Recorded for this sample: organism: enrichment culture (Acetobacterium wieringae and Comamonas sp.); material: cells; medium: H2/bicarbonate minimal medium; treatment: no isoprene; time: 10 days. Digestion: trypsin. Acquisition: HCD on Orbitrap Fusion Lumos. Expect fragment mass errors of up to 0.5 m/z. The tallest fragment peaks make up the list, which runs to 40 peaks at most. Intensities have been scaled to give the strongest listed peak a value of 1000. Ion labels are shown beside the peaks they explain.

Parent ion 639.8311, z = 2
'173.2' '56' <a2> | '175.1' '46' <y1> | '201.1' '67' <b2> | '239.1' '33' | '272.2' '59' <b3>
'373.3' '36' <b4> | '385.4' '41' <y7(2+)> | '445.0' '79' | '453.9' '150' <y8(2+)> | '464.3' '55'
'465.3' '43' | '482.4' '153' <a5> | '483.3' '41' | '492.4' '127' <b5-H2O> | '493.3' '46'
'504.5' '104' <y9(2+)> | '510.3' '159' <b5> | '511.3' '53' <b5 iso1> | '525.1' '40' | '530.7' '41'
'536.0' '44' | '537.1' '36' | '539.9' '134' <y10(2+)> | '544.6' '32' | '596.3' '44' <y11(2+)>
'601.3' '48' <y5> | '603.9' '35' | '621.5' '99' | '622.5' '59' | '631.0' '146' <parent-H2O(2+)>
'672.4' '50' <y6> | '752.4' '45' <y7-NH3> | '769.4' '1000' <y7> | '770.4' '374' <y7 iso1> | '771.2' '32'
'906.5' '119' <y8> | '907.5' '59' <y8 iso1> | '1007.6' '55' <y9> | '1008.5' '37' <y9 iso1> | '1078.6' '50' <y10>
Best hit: SLATHPASTTHR
How sure: very high
Mods: none
Elemental formula: C53H87N19O18
Theoretical neutral mass: 1277.6476 Da
Intensity explained: 82%
Backbone bonds with an ion: 8 of 11
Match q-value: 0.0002
Observed mass: 1277.648 Da
Residues the ladder does not order: S8-H11